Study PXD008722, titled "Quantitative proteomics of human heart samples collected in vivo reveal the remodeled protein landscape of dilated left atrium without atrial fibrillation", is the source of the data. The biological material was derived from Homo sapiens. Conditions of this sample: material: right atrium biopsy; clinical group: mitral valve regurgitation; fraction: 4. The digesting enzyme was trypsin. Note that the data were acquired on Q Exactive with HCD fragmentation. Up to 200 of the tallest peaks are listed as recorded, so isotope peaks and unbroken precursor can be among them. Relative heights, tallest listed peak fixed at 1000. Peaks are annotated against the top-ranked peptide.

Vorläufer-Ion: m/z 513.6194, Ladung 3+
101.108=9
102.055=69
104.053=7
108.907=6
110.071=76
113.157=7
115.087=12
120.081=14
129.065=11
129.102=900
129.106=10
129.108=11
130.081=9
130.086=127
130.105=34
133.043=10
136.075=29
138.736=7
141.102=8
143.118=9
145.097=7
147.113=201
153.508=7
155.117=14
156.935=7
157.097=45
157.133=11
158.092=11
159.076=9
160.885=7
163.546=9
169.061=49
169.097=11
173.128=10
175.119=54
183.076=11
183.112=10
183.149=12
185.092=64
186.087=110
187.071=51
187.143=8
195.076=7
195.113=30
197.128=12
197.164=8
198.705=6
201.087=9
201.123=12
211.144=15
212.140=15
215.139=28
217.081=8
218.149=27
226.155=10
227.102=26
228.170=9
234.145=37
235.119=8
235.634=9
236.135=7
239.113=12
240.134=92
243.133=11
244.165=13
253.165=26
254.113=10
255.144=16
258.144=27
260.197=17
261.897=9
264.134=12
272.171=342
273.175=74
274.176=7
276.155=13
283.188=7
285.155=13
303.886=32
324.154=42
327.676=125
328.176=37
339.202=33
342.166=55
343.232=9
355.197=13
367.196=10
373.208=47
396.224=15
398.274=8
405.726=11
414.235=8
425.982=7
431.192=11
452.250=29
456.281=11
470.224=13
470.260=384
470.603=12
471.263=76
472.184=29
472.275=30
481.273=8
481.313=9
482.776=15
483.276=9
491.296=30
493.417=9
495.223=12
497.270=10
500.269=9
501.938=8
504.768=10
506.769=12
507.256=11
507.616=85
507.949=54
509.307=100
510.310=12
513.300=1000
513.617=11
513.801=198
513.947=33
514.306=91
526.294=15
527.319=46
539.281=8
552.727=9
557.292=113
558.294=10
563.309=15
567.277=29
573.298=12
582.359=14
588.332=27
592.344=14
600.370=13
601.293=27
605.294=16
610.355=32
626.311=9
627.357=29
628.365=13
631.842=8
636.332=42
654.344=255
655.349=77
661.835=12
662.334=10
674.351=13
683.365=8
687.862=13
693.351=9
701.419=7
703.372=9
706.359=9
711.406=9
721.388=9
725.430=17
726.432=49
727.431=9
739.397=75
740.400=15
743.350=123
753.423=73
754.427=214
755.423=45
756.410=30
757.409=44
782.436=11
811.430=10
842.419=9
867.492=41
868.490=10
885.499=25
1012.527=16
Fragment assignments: 101.108 = immonium K | 102.055 = a1 | 129.102 = y1-H2O | 130.086 = y1-NH3 | 147.113 = y1 | 157.097 = GV internal | 159.076 = a2 | 169.061 = b2-H2O | 185.092 = PS internal | 187.071 = b2 | 187.143 = IT-CO internal | 195.113 = PP internal | 197.128 = IT-H2O internal | 215.139 = IT internal | 226.155 = KP internal | 227.102 = PE internal | 228.170 = VK internal | 235.634 = y4(2+) | 258.144 = a3 | 276.155 = y2 | 324.154 = PPE internal | 327.676 = y6(2+) | 328.176 = y6(2+) iso1 | 343.232 = KIT internal | 355.197 = y3-H2O | 373.208 = y3 | 396.224 = b4-H2O | 398.274 = GVKI internal | 414.235 = b4 | 452.250 = y4-H2O | 470.260 = y4 | 470.603 = y13(3+) | 471.263 = y4 iso1 | 472.275 = KITE internal | 482.776 = b9-H2O(2+) | 483.276 = b9-H2O(2+) iso1 | 506.769 = y9(2+) | 507.616 = precursor-H2O(3+) | 507.949 = precursor-H2O(3+) iso1 | 509.307 = b5-H2O | 510.310 = b5-H2O iso1 | 513.617 = precursor(3+) | 526.294 = b10-H2O(2+) | 527.319 = b5 | 539.281 = y5-H2O | 557.292 = y5 | 558.294 = y5 iso1 | 563.309 = y10(2+) | 610.355 = b6-H2O | 627.357 = y11(2+) | 636.332 = y6-H2O | 654.344 = y6 | 655.349 = y6 iso1 | 687.862 = b13-H2O(2+) | 739.397 = b7-H2O | 740.400 = b7-H2O iso1 | 757.409 = b7 | 782.436 = y7 | 867.492 = b8-H2O | 868.490 = b8-H2O iso1 | 885.499 = b8 | 1012.527 = y9
Leading candidate: EGVKITEKPSPPEK - secure, 99%
PTMs: none | Monoisotopic mass: 1537.8352 Da | Intensity explained: 49% | Backbone bonds with an ion: 12 of 13 | Taxon: Homo sapiens | Observed mass: 1537.836 Da